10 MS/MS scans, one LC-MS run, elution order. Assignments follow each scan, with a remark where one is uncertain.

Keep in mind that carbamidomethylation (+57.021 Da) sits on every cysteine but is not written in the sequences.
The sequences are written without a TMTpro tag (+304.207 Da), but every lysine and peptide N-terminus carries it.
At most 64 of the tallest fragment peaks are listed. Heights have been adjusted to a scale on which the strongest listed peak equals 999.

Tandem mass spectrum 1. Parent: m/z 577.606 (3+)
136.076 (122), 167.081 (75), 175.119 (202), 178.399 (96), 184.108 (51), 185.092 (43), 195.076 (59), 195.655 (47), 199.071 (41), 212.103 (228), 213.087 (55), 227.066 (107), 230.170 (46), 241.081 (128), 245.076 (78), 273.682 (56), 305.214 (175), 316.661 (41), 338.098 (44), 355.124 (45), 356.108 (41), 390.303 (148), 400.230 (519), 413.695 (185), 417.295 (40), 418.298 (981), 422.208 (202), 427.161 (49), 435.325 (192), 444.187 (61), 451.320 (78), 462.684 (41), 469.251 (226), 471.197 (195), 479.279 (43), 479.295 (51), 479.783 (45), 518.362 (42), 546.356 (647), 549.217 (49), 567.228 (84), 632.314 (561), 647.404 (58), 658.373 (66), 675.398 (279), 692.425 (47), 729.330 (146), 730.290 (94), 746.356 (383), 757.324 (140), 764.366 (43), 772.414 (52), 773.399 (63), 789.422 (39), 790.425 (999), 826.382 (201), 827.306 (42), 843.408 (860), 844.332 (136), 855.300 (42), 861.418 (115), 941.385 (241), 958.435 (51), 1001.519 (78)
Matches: {"LQEDPNYS(ph)PQR": "99%"}
Elemental formula: C65[13C]7H113N18[15N]2O27P
Theoretical neutral mass: 1729.7997 Da
Intensity explained: 79%
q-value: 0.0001
Source protein: Large proline-rich protein BAG6 (BAG6, P46379)
Ion assignments:
imm. Y: 136.076
y1: 175.119
internal PN-CO: 184.108
internal DP-CO: 185.092
internal PN: 212.103
internal DP: 213.087
internal ED-H2O: 227.066
internal ED: 245.076
tag ion: 305.214
y5-H3PO4^2: 316.661
a1: 390.303
y3: 400.230
b1: 418.298
y7-H3PO4^2: 422.208
y7-NH3^2: 462.684
y4-H3PO4: 469.251
y7^2: 471.197
a2: 518.362
b2: 546.356
y4-H2O: 549.217
y4: 567.228
y5-H3PO4: 632.314
a3: 647.404
b3-NH3: 658.373
b3: 675.398
y5: 730.290
y6-H3PO4: 746.356
b4-H2O: 772.414
b4-NH3: 773.399
b4: 790.425
y6-NH3: 827.306
y7-H3PO4: 843.408
y6: 844.332
y7: 941.385
y8-H3PO4: 958.435
b6: 1001.519

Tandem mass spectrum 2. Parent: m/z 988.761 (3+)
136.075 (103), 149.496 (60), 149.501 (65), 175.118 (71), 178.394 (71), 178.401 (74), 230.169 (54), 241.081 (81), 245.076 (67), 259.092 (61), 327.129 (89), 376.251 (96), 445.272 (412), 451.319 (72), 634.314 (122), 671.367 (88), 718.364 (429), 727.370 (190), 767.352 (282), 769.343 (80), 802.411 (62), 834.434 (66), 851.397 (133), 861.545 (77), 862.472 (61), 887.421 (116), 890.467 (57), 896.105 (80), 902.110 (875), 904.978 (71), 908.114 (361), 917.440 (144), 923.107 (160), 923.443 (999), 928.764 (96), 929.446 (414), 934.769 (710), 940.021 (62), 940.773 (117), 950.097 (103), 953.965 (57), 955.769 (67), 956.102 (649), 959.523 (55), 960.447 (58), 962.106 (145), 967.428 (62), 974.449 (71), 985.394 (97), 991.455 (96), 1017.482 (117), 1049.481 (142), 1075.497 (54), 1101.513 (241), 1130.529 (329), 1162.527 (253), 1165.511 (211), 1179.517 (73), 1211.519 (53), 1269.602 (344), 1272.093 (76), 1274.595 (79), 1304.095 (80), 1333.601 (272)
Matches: {"AS(ph)PEPQRENAS(ph)PAPGTTAEEAM(ox)SR": "90%"}
Elemental formula: C108[13C]7H189N33[15N]2O50P2S
Theoretical neutral mass: 2963.2694 Da
Intensity explained: 31%
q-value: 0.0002
Source protein: Large proline-rich protein BAG6 (BAG6, P46379)
Ion assignments:
y1: 175.118
b1: 376.251
b2-H3PO4: 445.272
b4-H3PO4: 671.367
b11-H3PO4^2: 767.352
b4: 769.343
b13-H3PO4^2: 851.397
precursor-H3PO4^3: 956.102
precursor-CH4SO^3: 967.428
y20-H3PO4^2: 1049.481
y11-CH4SO: 1101.513
y22-H3PO4^2: 1162.527
y11: 1165.511
y22-CH4SO^2: 1179.517
y22^2: 1211.519
y13-CH4SO: 1269.602
y13: 1333.601

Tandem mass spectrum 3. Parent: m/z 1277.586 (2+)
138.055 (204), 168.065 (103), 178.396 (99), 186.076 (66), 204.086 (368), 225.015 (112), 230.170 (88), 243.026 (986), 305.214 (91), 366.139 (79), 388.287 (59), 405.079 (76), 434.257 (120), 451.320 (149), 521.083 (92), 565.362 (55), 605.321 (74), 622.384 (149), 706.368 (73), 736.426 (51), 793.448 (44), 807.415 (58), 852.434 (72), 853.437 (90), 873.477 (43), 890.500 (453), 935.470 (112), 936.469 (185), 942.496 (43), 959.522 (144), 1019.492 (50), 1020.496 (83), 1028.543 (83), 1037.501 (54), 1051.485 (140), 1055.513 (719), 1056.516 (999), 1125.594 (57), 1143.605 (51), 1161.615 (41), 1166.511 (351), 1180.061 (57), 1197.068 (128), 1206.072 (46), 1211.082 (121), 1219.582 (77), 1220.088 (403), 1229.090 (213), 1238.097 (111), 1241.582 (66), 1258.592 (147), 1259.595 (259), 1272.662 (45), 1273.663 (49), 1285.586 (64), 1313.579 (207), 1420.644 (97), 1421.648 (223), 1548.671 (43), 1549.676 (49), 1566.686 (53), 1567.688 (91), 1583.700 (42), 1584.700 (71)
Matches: {"EGNTTEDDFPSS(ph)PGNGNK": "95%"}
Elemental formula: C91[13C]14H163N24[15N]4O43P
Theoretical neutral mass: 2553.1518 Da
Intensity explained: 26%
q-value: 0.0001
Source protein: Pre-mRNA-splicing regulator WTAP (WTAP, Q15007)
Ion assignments:
tag ion: 305.214
b1: 434.257
y1: 451.320
y2: 565.362
b3: 605.321
y3: 622.384
b4: 706.368
y4: 736.426
y5: 793.448
b5: 807.415
y6-NH3: 873.477
y6: 890.500
y7-H3PO4: 959.522
b7: 1051.485
y9-H3PO4: 1143.605
b8: 1166.511
y9: 1241.582
a9: 1285.586
b9: 1313.579
b12-H3PO4: 1566.686
b12-H3PO4 isotope: 1567.688

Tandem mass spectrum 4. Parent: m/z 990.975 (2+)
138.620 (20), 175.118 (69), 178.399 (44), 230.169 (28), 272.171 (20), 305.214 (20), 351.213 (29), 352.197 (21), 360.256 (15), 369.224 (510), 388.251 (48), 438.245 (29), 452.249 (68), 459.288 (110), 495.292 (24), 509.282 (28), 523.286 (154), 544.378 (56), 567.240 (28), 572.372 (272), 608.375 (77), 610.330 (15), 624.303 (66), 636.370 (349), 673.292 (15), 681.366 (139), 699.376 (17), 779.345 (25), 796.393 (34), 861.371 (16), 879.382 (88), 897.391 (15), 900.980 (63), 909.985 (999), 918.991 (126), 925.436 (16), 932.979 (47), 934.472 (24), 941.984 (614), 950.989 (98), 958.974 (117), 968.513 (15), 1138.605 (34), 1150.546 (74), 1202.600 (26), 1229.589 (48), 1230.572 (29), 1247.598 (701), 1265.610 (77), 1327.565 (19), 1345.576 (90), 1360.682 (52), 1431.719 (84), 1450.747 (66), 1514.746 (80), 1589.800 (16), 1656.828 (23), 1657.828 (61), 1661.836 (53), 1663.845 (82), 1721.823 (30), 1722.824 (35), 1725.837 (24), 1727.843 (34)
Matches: {"M(ox)ALPPQEDATAS(ph)PPR": "99%"}
Elemental formula: C75[13C]7H135N20[15N]2O30PS
Theoretical neutral mass: 1979.9348 Da
Intensity explained: 64%
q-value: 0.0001
Source protein: Serine/arginine repetitive matrix protein 2 (SRRM2, Q9UQ35)
Ion assignments:
y1: 175.118
y2: 272.171
tag ion: 305.214
y3-H2O: 351.213
y3-NH3: 352.197
y3: 369.224
y4-H3PO4: 438.245
b1: 452.249
b2-CH4SO: 459.288
a2: 495.292
y5-H3PO4: 509.282
b2: 523.286
y10-H2O^2: 567.240
b3-CH4SO: 572.372
a3: 608.375
y6-H3PO4: 610.330
y12-H3PO4^2: 624.303
b3: 636.370
y12^2: 673.292
y7-H3PO4: 681.366
y7: 779.345
y8-H3PO4: 796.393
y9-H3PO4: 925.436
precursor-H3PO4^2: 941.984
precursor-CH4SO^2: 958.974
b8-CH4SO: 1138.605
y11-H3PO4: 1150.546
b8: 1202.600
y12-H3PO4: 1247.598
y12-H2O: 1327.565
y12: 1345.576
y13-H3PO4: 1360.682
y14-H3PO4: 1431.719
b12-H3PO4: 1514.746

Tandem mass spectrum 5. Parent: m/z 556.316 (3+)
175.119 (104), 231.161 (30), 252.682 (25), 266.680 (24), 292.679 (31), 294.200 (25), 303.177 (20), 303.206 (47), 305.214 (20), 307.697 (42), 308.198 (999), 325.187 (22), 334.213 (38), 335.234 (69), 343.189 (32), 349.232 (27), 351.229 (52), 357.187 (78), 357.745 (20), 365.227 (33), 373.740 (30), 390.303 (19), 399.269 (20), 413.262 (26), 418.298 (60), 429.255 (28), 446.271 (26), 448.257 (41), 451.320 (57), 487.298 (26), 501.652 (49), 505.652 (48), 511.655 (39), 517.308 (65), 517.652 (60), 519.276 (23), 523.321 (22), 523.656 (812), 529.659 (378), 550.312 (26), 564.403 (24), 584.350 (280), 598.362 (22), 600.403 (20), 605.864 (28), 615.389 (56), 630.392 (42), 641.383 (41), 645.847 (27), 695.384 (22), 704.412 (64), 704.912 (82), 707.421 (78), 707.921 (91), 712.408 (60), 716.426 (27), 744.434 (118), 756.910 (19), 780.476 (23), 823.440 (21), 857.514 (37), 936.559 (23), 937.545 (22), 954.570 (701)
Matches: {"RAT(ph)PINLASAIR": "99%"}
Elemental formula: C63[13C]7H125N20[15N]2O22P
Theoretical neutral mass: 1665.9252 Da
Intensity explained: 61%
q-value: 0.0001
Source protein: RNA polymerase II elongation factor ELL (ELL, P55199)
Ion assignments:
y1: 175.119
b1^2: 231.161
b2^2: 266.680
tag ion: 305.214
b3-H3PO4^2: 308.198
internal PIN: 325.187
b3^2: 357.187
b5-H3PO4^2: 413.262
y4: 446.271
y5: 517.308
b6^2: 519.276
precursor-H3PO4^3: 523.656
precursor-H2O^3: 550.312
b9-H3PO4^2: 605.864
b3-H3PO4: 615.389
y6: 630.392
b10-H3PO4^2: 641.383
b9-H2O^2: 645.847
y7: 744.434
y8: 857.514
y9-H2O: 936.559
y9-NH3: 937.545
y9: 954.570

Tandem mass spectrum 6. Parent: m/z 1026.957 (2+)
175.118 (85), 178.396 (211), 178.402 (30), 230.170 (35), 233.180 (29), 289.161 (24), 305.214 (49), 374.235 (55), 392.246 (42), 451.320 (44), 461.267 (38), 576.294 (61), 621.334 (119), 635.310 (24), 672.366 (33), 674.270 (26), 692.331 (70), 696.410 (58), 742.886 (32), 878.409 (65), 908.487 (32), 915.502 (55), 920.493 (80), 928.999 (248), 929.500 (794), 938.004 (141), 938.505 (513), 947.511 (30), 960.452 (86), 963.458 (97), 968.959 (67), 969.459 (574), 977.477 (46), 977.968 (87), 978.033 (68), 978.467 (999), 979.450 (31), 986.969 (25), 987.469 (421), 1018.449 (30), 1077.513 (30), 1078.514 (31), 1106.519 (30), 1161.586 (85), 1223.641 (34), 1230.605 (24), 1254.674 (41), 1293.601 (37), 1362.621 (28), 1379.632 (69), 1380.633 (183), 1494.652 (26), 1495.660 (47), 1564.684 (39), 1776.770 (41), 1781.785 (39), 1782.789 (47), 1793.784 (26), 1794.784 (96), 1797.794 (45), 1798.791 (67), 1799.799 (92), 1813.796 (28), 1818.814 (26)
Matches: {"SS(ph)DSWEVWGSASTNR": "60%", "S(ph)SDSWEVWGSASTNR": "40%"}
Positional isomers that this scan does not fully resolve.
Source protein: ADP-ribosylation factor GTPase-activating protein 1 (ARFGAP1, Q8N6T3)
Ion assignments, taking the likeliest candidate:
y1: 175.118
y2: 289.161
tag ion: 305.214
b1: 392.246
b2-H3PO4: 461.267
b3-H3PO4: 576.294
y6: 635.310
b3: 674.270
y7: 692.331
y8: 878.409
y9-NH3: 960.452
y9: 977.477
precursor-H3PO4^2: 977.968
b7-H3PO4: 1077.513
b7-H3PO4 isotope: 1078.514
y10: 1106.519
y12: 1379.632
y13: 1494.652
y13 isotope: 1495.660

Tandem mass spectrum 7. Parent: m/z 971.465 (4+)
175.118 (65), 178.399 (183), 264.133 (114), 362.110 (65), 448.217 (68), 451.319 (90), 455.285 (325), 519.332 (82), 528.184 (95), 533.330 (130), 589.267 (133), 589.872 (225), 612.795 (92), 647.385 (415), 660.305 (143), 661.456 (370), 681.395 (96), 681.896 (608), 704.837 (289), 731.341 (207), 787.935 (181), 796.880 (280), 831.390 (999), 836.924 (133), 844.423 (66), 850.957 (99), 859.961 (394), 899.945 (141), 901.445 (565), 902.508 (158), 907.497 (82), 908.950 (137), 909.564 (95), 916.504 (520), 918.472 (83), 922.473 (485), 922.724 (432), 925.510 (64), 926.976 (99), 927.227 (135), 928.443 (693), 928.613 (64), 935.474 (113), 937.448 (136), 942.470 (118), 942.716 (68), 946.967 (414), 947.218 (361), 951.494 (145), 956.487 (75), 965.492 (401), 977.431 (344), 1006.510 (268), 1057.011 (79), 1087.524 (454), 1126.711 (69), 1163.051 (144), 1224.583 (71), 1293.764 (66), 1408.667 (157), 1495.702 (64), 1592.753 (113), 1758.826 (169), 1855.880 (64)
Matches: {"KGDGVLDS(ph)PDSGLPPS(ph)PSPSHWGLAAGGGGGER": "99%"}
Elemental formula: C149[13C]14H256N42[15N]4O59P2
Theoretical neutral mass: 3881.8272 Da
Intensity explained: 73%
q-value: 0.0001
Source protein: Refilin-B (RFLNB, Q8N5W9)
Ion assignments:
y1: 175.118
internal PPS(ph): 362.110
b3^2: 455.285
b5^2: 533.330
y7: 589.267
b6^2: 589.872
y13^2: 612.795
b7^2: 647.385
y8: 660.305
b8-H3PO4^2: 681.896
y15^2: 704.837
y9: 731.341
b10-H3PO4^2: 787.935
y17^2: 796.880
y18-H3PO4^2: 831.390
b10^2: 836.924
y10: 844.423
b12-H3PO4^2: 859.961
b12-H2O^2: 899.945
y11: 901.445
b12^2: 908.950
b3: 909.564
b13-H3PO4^2: 916.504
y20-H3PO4^2: 928.443
precursor-H3PO4^4: 946.967
precursor-H3PO4^4 isotope: 947.218
b13-H2O^2: 956.487
b13^2: 965.492
y20^2: 977.431
y23-H3PO4^2: 1057.011
y12: 1087.524
y25-H3PO4^2: 1163.051
y13: 1224.583
b7: 1293.764
y15: 1408.667
y16: 1495.702
y17: 1592.753
y19-H3PO4: 1758.826
y20-H3PO4: 1855.880

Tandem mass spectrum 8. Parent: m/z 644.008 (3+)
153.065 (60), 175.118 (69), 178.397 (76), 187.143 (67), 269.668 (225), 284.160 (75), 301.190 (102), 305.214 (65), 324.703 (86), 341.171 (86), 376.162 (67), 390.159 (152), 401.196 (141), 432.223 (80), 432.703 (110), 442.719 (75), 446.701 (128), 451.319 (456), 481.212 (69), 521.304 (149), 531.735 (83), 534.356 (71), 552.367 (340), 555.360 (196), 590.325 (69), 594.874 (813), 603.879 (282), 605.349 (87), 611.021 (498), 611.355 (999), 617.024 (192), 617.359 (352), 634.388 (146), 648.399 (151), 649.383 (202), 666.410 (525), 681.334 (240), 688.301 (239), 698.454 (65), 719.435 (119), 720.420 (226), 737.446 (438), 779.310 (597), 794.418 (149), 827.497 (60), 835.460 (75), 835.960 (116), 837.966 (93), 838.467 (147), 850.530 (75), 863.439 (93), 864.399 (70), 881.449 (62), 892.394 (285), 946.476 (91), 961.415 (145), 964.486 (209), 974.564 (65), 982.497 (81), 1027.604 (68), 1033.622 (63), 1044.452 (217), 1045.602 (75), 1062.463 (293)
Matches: {"S(ph)FCISTLANTK": "99%"}
Elemental formula: C69[13C]14H139N16[15N]4O27PS
Theoretical neutral mass: 1928.9928 Da
Intensity explained: 41%
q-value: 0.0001
Source protein: Cell division cycle-associated protein 2 (CDCA2, Q69YH5)
Ion assignments:
tag ion: 305.214
y3-H2O^2: 324.703
y1: 451.319
b2-H3PO4: 521.304
y2-H2O: 534.356
y2: 552.367
y3-H2O: 648.399
y3-NH3: 649.383
y3: 666.410
b3-H3PO4: 681.334
y4-H2O: 719.435
y4-NH3: 720.420
y4: 737.446
b3: 779.310
b4-H3PO4: 794.418
y5: 850.530
a4: 864.399
b5-H3PO4: 881.449
b4: 892.394
b5-H2O: 961.415
b6-H3PO4: 982.497
b6-H2O: 1062.463

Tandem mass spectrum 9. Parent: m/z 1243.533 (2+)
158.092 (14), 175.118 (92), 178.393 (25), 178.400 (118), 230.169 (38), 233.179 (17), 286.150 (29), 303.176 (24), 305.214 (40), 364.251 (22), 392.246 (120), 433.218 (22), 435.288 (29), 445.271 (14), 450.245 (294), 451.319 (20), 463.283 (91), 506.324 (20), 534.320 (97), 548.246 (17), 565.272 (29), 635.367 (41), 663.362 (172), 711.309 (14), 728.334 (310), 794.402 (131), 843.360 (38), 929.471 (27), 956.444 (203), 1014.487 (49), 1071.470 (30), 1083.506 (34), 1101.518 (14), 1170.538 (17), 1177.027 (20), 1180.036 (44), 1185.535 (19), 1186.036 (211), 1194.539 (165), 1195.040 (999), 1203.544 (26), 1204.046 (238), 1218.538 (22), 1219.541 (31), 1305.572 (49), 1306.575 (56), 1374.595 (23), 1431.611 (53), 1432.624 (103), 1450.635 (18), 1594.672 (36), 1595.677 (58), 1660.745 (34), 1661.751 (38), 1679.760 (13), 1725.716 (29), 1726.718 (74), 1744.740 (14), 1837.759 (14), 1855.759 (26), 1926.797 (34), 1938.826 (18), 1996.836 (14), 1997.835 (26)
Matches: {"SAAEMYGS(ph)SFDLDYDFQR": "70%", "SAAEMYGSS(ph)FDLDYDFQR": "25%"}
Positional isomers that this scan does not fully resolve.
Source protein: Isoform C1 of Heterogeneous nuclear ribonucleoproteins C1/C2 (HNRNPC, P07910-2)
Ion assignments, taking the likeliest candidate:
y1-NH3: 158.092
y1: 175.118
y2-NH3: 286.150
y2: 303.176
tag ion: 305.214
a1: 364.251
b1: 392.246
y3-NH3: 433.218
a2: 435.288
b2-H2O: 445.271
y3: 450.245
b2: 463.283
a3: 506.324
b3: 534.320
y4-NH3: 548.246
y4: 565.272
a4: 635.367
b4: 663.362
y5-NH3: 711.309
y5: 728.334
b5: 794.402
y6: 843.360
y7: 956.444
b7: 1014.487
y8: 1071.470
b8-H3PO4: 1083.506
b9-H3PO4: 1170.538
precursor-H3PO4^2: 1194.539
y9: 1218.538
y9 isotope: 1219.541
y10: 1305.572
y10 isotope: 1306.575
y11-H3PO4: 1374.595
y12-H3PO4: 1431.611
b11-H3PO4: 1432.624
y13-H3PO4: 1594.672
y13-H3PO4 isotope: 1595.677
b13-H3PO4: 1660.745
b13-H3PO4 isotope: 1661.751
y14-H3PO4: 1725.716
b15-H3PO4: 1938.826
y17-H3PO4: 1996.836
y17-H3PO4 isotope: 1997.835

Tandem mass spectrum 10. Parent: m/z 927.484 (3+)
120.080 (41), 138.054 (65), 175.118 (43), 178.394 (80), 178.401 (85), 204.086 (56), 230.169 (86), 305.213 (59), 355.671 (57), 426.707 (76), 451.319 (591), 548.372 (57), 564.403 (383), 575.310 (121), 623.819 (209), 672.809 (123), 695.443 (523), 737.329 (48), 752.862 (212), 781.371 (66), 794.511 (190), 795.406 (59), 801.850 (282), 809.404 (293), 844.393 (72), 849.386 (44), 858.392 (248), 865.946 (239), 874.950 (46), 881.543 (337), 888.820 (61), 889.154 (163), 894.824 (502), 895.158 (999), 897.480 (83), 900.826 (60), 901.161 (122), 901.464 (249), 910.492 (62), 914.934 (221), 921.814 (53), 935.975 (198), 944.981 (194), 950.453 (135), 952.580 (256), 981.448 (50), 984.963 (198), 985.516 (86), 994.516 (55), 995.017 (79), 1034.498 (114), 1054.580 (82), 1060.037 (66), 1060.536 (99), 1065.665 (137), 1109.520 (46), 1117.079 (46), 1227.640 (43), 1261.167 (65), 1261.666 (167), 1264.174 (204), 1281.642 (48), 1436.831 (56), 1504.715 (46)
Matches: {"SNS(ph)GRELTDEEILASVMIK": "50%", "S(ph)NSGRELTDEEILASVMIK": "45%"}
Positional isomers that this scan does not fully resolve.
Source protein: WD repeat-containing protein 44 (WDR44, Q5JSH3)
Ion assignments, taking the likeliest candidate:
tag ion: 305.213
y1: 451.319
y2: 564.403
b3-H3PO4: 575.310
b9-H3PO4^2: 623.819
b9^2: 672.809
y3: 695.443
b10^2: 737.329
b11-H3PO4^2: 752.862
y4: 794.511
b11^2: 801.850
b12-H3PO4^2: 809.404
b12-H2O^2: 849.386
b12^2: 858.392
b13-H3PO4^2: 865.946
y5: 881.543
precursor-H3PO4^3: 894.824
precursor-H3PO4^3 isotope: 895.158
b14-H3PO4^2: 901.464
b13^2: 914.934
precursor-NH3^3: 921.814
b15-H3PO4^2: 944.981
b14^2: 950.453
y6: 952.580
b15-H2O^2: 984.963
b16-H3PO4^2: 994.516
b16-H3PO4^2 isotope: 995.017
b16-H2O^2: 1034.498
y16^2: 1054.580
b17-H3PO4^2: 1060.037
b17-H3PO4^2 isotope: 1060.536
y7: 1065.665
y10: 1436.831
b11-H3PO4: 1504.715

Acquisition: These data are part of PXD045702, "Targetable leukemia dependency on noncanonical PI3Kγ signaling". Organism of origin: Homo sapiens. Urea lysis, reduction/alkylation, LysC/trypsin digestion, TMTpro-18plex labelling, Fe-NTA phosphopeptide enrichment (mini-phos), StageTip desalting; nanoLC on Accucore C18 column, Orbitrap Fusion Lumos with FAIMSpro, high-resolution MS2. Protein digestion was performed with trypsin. Precursors were fragmented using HCD; instrument: Orbitrap Fusion Lumos.